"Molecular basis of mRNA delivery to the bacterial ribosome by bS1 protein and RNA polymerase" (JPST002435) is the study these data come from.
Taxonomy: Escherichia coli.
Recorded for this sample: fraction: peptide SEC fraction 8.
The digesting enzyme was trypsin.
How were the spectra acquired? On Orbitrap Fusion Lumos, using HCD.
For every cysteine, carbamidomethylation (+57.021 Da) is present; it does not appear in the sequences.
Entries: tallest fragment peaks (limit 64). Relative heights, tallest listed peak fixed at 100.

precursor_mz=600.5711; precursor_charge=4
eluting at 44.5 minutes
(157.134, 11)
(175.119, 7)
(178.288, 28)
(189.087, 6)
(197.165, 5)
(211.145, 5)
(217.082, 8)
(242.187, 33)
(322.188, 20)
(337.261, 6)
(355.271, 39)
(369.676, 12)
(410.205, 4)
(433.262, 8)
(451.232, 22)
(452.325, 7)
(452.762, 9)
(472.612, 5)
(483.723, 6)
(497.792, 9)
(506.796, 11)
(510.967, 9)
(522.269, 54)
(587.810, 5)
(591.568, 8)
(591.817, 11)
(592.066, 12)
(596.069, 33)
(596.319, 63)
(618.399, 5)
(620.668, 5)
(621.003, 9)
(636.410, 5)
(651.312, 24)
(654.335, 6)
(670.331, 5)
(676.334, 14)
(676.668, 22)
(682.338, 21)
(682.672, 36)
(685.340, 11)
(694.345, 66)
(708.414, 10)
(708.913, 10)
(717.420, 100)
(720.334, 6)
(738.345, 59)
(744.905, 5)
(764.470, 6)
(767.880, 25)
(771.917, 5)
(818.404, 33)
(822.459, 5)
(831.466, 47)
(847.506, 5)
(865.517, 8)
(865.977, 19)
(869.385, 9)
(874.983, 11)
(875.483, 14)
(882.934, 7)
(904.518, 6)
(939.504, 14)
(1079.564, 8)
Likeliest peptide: KLIPPSQTFPRPAPMSEAEFR
Estimated confidence: 99%
Mods: none
Chemical formula: C109H171N29O30S
Theoretical neutral mass: 2398.2467 Da
Mass error: +3.6 ppm
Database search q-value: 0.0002
Protein match: Transaldolase A (talA, P0A869)
Location: 261-281
Species: Escherichia coli
Order not fixed by the main ion series: K1-L2, P5-S6, P10-A13
Peak identities:
y1+ 175.119
SE-CO internal 189.087
IP internal 211.145
SE internal 217.082
b2+ 242.187
y2+ 322.188
b3-H2O+ 337.261
b3+ 355.271
y6++ 369.676
PPSQ internal 410.205
b8++ 433.262
y3+ 451.232
b4+ 452.325
y8++ 483.723
b9-H2O++ 497.792
b9++ 506.796
b14+++ 510.967
y4+ 522.269
parent-H2O++++ 596.069
parent-NH3++++ 596.319
b6-H2O+ 618.399
b6+ 636.410
y5+ 651.312
y18+++ 682.338
y18+++ 13C 682.672
y12-H2O++ 685.340
y12++ 694.345
b13-H2O++ 708.414
b13-NH3++ 708.913
b13++ 717.420
y6-H2O+ 720.334
y6+ 738.345
b7+ 764.470
y13++ 767.880
y14++ 818.404
b15-H2O++ 822.459
b15++ 831.466
b8-H2O+ 847.506
b8+ 865.517
b16-H2O++ 865.977
y7+ 869.385
b16++ 874.983
b16++ 13C 875.483
b17++ 939.504